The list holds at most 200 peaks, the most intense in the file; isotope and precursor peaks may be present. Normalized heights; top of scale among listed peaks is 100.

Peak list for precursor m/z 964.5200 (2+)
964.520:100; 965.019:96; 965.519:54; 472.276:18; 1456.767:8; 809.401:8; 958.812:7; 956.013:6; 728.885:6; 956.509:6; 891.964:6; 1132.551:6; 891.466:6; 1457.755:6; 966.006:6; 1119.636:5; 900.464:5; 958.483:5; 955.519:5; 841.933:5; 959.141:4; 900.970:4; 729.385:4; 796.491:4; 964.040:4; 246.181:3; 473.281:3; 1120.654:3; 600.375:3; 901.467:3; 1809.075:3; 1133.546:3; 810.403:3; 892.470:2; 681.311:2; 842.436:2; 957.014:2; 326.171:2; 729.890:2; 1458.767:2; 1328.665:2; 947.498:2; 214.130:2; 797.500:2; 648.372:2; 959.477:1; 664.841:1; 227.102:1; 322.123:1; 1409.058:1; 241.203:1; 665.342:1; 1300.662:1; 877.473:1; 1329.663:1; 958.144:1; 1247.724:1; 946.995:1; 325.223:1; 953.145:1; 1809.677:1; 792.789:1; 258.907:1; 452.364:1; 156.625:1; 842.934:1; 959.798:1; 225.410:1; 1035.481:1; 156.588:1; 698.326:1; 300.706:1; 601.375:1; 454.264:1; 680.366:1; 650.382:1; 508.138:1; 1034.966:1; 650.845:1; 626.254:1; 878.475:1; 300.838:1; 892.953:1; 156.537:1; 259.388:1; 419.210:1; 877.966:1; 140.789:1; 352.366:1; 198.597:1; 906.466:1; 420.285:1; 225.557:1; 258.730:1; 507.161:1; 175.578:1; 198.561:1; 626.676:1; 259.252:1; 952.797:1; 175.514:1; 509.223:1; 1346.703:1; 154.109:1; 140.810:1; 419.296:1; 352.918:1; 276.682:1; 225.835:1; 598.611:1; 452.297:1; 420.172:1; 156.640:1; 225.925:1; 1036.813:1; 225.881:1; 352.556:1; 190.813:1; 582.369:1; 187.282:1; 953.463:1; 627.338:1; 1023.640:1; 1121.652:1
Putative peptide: GRHNSEKPPEPVKPEVK
ID confidence: near certain, 99%
PTMs: none
Formula: C84H138N26O26
Calculated monoisotopic mass: 1927.0276 Da
Precursor error: -1.1 ppm
Explained intensity: 79%
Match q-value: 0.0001
From protein: Cysteine and histidine-rich domain-containing protein 1 (CHORDC1, Q9UHD1)
Fragment annotation:
214.130,b2
227.102,internal PE
246.181,y2
325.223,internal PVK
326.171,internal EPV
454.264,y4-H2O
472.276,y4
473.281,y4+i
600.375,y5
601.375,y5+i
648.372,internal PPEPVK
650.382,internal PVKPEV
664.841,b12²⁺
665.342,b12²⁺+i
681.311,b6
728.885,b13²⁺
729.385,b13²⁺+i
729.890,b13²⁺+2i
796.491,y7
797.500,y7+i
809.401,b7
810.403,b7+i
841.933,b15²⁺
842.436,b15²⁺+i
842.934,b15²⁺+2i
891.466,b16²⁺
891.964,b16²⁺+i
892.470,b16²⁺+2i
955.519,p-H2O²⁺
956.013,p-NH3²⁺
956.509,p-NH3²⁺+i
957.014,p-NH3²⁺+2i
964.520,p²⁺
965.019,p²⁺+i
965.519,p²⁺+2i
1119.636,y10
1132.551,b10
1133.546,b10+i
1247.724,y11
1328.665,b12
1329.663,b12+i
1456.767,b13

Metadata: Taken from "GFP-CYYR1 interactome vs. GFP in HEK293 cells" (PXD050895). The sample derives from Homo sapiens. Sample conditions: strain: HEK293; material: cell lysate; extract: GFP-Trap affinity pull-down. Proteins were digested with trypsin. Spectra were acquired by HCD fragmentation; the instrument was Q Exactive HF-X.